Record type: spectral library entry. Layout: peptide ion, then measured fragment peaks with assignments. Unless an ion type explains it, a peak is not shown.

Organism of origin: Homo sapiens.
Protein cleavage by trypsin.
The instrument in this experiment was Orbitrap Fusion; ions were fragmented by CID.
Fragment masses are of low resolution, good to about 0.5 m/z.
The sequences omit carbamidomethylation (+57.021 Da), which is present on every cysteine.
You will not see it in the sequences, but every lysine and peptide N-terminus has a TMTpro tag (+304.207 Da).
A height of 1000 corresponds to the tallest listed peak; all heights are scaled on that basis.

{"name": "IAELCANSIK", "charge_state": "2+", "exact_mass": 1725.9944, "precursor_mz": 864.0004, "Mz": [390.3, 418.4, 451.2, 564.6, 618.6, 731.6, 765.5, 836.5, 855.1, 996.5, 1076.6, 1259.7, 1276.7, 1309.7], "intensity": [252, 1000, 680, 231, 376, 738, 563, 337, 465, 274, 258, 270, 434, 627], "annotation": ["a1", "b1", "y1", "y2", "b3", "b4", "y4", "y5", "precursor-H2O(2+)", "y6", "b7", "b9-NH3", "b9", "y9"]}
Reliability: 99%

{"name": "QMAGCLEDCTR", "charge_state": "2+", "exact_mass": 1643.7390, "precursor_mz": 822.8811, "Mz": [433.2, 436.2, 437.2, 551.2, 564.3, 635.4, 814.2, 852.4, 1010.3, 1011.4, 1081.5, 1082.4, 1094.5, 1095.5, 1209.6, 1210.6, 1212.5, 1213.5], "intensity": [435, 708, 156, 269, 249, 358, 1000, 147, 326, 248, 194, 156, 298, 204, 707, 553, 368, 281], "annotation": ["b1", "y3", "y3 M+1", "y4", "b2", "b3", "precursor-H2O(2+)", "b5", "y8", "y8 M+1", "y9", "y9 M+1", "b7", "b7 M+1", "b8", "b8 M+1", "y10", "y10 M+1"]}
Reliability: 99%

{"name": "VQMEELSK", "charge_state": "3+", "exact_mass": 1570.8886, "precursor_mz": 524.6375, "Mz": [326.4, 396.6, 451.3, 452.4, 461.5, 517.9, 532.4, 538.4, 539.5, 561.2, 651.6, 663.4, 792.5, 921.5, 922.5], "intensity": [83, 82, 755, 169, 833, 522, 50, 834, 148, 1000, 73, 114, 74, 458, 180], "annotation": ["y3(2+)", "b4(2+)", "y1", "y1 M+1", "b5(2+)", "b6(2+)", "b2", "y2", "y2 M+1", "b7(2+)", "y3", "b3", "b4", "b5", "b5 M+1"]}
Reliability: 98%

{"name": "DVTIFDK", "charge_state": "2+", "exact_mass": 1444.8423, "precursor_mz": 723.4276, "Mz": [420.3, 451.3, 519.4, 548.4, 566.3, 620.3, 713.5, 714.5, 826.7, 995.6, 996.6, 1026.6], "intensity": [266, 1000, 298, 172, 230, 272, 659, 677, 196, 753, 282, 236], "annotation": ["b1", "y1", "b2", "y2-H2O", "y2", "b3", "y3", "precursor-H2O(2+)", "y4", "b6", "b6 M+1", "y6"]}
Reliability: 98%